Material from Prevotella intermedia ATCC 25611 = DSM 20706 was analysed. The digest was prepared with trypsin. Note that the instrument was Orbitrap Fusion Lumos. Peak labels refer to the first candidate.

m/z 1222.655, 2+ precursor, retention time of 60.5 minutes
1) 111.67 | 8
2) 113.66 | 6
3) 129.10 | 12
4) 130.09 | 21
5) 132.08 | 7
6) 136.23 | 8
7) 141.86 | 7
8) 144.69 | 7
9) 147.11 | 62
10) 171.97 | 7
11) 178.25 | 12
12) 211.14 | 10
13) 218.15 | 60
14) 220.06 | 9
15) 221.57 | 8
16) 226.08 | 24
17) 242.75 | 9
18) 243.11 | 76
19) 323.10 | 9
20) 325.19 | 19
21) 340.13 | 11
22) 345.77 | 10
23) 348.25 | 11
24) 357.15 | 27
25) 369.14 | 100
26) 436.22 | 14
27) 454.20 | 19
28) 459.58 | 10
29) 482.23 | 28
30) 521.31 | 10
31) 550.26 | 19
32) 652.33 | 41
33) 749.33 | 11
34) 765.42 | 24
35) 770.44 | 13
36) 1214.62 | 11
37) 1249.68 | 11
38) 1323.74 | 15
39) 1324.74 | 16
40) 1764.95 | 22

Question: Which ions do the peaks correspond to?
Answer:
m/z 147.11: y1 +K
m/z 218.15: y2 +A
m/z 369.14: y3 +C[Trioxidation]
m/z 482.23: y4 +I
m/z 652.33: y6 +GL
m/z 765.42: y7 +L
m/z 1249.68: y11
m/z 1764.95: y16
m/z 243.11: b2 +NQ
m/z 357.15: b3 +N
m/z 454.20: b4 +P
m/z 129.10: y1-H2O
m/z 130.09: y1-NH3
m/z 226.08: b2-NH3
m/z 340.13: b3-NH3
m/z 550.26: b5-NH3
m/z 211.14: int(PI)
m/z 325.19: int(NPI)

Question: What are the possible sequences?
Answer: NQNPIITLETADKQLLGLIC[Trioxidation]AK 90%